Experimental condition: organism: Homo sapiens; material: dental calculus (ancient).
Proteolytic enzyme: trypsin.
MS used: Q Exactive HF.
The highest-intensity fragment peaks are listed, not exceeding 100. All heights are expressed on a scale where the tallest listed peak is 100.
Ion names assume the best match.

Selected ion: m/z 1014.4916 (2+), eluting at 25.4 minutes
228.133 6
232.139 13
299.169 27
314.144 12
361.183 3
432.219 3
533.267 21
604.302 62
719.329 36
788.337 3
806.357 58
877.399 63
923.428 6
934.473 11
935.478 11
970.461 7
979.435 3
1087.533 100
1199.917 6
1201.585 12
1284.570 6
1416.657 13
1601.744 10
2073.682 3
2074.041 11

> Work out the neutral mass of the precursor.
2026.969 Da, found by subtracting 1.00728 from the m/z and multiplying the difference by 2.

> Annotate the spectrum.
b2 at 228.13; y2 at 232.14; b3 at 299.17; int. NAQ at 314.14; y3 at 361.18; y4 at 432.22; y5 at 533.27; y6 at 604.30; y7 at 719.33; y8 at 806.36; y9 at 877.40; b10-H2O at 923.43; y11 at 1087.53; y12 at 1201.59; y15 at 1416.66; y17 at 1601.74

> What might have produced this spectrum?
INAQGQGSANPIASN[Deamidated]ATAEGR
Conf.: 99%

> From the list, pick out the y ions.
y2, y3, y4, y5, y6, y7, y8, y9, y11, y12, y15 and y17.

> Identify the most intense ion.
Ion y11 is the peak at m/z 1087.533: the last 11 residues (PIASNATAEGR), charge 1+.